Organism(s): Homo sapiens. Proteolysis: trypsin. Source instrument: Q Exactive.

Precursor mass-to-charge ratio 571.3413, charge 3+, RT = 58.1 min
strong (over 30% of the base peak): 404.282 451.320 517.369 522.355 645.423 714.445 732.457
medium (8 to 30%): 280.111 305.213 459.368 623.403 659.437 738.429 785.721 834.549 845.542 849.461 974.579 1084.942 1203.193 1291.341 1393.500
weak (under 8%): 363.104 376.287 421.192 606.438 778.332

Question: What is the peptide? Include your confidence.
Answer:
1. [TMTpro]-VIQSLEDTAK[TMTpro] (secure)

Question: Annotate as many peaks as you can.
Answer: y1 = 451.32, y2 = 522.36, y3 = 623.40, y4 = 738.43, b1 = 404.28, b2 = 517.37, b3 = 645.42, b4 = 732.46, b5 = 845.54, b6 = 974.58, y5-H2O = 849.46, b4-H2O = 714.45, a1 = 376.29, intact tag = 305.21

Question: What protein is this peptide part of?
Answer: TBC1 domain family member 9B (TBC1D9B, Q66K14), residues 793 to 802.

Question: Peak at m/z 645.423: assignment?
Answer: You are looking at b3 at m/z 645.423, which corresponds to the first 3 residues (VIQ), charge 1+.

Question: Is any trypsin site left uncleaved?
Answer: No site was missed.